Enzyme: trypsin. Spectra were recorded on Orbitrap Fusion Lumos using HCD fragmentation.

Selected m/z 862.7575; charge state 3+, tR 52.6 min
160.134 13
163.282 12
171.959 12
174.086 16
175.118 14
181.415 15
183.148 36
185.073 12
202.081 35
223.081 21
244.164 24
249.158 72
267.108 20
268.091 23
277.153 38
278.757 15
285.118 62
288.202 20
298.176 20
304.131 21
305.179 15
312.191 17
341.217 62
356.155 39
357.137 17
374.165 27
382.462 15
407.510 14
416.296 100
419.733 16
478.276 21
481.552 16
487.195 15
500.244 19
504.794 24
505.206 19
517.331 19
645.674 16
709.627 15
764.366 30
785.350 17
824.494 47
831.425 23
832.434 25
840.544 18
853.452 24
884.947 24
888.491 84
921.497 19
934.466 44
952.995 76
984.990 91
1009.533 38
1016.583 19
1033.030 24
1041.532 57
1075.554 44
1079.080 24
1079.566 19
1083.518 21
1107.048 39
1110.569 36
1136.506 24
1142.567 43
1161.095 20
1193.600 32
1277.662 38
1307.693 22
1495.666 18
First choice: NSTAMLTTFNEVNM(+15.99)KPIM(+15.99)DLRK
Match confidence: high, 90%
Chemical formula: C109H184N30O36S3; Precursor mass error: -5.6 ppm; Explained intensity: 49%; Bonds covered: 10 of 21; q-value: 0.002; Neutral mass: 2585.251 Da; Stretches of unproven order: N1-S2, T8-V12, N13-M14, P16-D19, L20-K22
Fragment matches:
416.296: y3+
888.491: y7+
1016.583: y8+
1277.662: y10+
934.466: y15++
984.990: y16++
1041.532: y17++
1107.048: y18++
1142.567: y19++
202.081: b2+
374.165: b4+
505.206: b5+
824.494: y7-CH4SO+
952.995: y16-CH4SO++
1009.533: y17-CH4SO++
1033.030: y17-NH3++
1110.569: y19-CH4SO++
285.118: b3-H2O+
356.155: b4-H2O+
357.137: b4-NH3+
487.195: b5-H2O+
174.086: a2+
304.131: internal TAM